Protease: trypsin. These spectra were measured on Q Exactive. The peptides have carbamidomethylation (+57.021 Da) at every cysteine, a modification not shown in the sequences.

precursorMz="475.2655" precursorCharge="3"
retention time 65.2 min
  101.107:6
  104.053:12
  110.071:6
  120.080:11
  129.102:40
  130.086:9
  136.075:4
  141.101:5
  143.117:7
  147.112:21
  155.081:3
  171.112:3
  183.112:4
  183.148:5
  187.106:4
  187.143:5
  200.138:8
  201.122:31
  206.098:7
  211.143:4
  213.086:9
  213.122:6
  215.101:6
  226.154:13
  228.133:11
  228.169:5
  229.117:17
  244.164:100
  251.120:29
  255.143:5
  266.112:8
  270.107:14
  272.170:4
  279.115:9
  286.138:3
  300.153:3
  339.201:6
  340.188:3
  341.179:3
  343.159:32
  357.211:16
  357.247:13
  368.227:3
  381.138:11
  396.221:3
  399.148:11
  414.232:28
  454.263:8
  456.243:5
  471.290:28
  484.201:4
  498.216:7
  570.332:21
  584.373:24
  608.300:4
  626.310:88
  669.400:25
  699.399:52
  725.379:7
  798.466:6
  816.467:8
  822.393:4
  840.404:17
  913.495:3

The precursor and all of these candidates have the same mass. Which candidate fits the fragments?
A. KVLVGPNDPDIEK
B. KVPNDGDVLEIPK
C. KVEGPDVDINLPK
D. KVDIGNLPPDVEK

C (KVEGPDVDINLPK). Per candidate, the matched b and y ions number 2 for A, 4 for B, 14 for C and 3 for D.

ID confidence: firm
Marked peaks:
- 244.164: y2
- 626.310: b6
- 699.399: y6
- 129.102: y1-H2O
- 343.159: internal-DIN
- 201.122: internal-VE-CO
- 414.232: b4
- 471.290: y4
- 584.373: y5
- 147.112: y1
- 840.404: b8
- 229.117: internal-VE
- 357.211: b3
- 270.107: internal-GPD
- 357.247: y3
- 226.154: y2-H2O
- 228.133: internal-IN
- 399.148: internal-EGPD
- 213.086: internal-PD
- 130.086: y1-NH3
- 200.138: internal-IN-CO
- 454.263: y4-NH3
- 725.379: b7
- 101.107: a1
- 339.201: b3-H2O
- 215.101: internal-DV
- 798.466: y7
- 228.169: b2
- 456.243: internal-DINL
- 187.106: internal-DV-CO
- 822.393: b8-H2O
- 211.143: b2-NH3
- 608.300: b6-H2O
- 913.495: y8
- 155.081: internal-GP
- 286.138: internal-VEG
- 396.221: b4-H2O
- 340.188: b3-NH3